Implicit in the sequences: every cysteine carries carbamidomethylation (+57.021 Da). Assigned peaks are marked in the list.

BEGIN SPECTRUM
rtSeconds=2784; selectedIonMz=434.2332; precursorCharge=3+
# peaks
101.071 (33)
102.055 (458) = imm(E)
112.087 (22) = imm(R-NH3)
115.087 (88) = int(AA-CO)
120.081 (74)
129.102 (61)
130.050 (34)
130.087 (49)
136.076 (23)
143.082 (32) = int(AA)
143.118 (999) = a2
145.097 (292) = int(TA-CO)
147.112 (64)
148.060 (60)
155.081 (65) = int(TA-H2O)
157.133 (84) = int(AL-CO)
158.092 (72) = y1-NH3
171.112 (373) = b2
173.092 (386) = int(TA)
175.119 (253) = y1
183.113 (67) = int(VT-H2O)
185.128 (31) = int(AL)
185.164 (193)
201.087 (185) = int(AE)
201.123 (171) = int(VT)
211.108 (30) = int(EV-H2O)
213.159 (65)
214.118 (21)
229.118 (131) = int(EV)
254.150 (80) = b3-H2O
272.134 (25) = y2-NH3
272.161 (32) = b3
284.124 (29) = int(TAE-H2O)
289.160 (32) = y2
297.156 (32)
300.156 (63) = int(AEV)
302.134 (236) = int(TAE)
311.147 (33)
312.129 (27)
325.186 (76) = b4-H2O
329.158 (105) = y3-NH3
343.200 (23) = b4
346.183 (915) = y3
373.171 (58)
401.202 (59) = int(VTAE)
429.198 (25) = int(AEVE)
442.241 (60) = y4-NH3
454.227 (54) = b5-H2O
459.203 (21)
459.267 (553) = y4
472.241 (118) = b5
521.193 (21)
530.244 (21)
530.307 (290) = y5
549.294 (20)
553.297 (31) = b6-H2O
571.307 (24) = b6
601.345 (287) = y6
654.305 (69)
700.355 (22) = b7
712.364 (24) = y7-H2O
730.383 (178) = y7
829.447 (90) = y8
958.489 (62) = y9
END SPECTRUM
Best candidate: AVTAEVEAALGNR - 0.99
PTMs: none
Elemental formula: C54H93N17O20
Error: -0.4 ppm
Explained intensity: 88%
Backbone bonds with an ion: 11 of 12
Organism: Escherichia coli
Observed mass: 1299.678 Da
Order taken from the database: A1-V2

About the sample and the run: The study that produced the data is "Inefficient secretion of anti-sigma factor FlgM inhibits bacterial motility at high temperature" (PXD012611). The sample was taken from Escherichia coli. The sample: run type: fraction series; material: cells; pool: peptides of all growth temperatures (37°C and 42°C); extract: high pH reversed-phase peptide fraction. For digestion, trypsin was used. MS instrument: Q Exactive.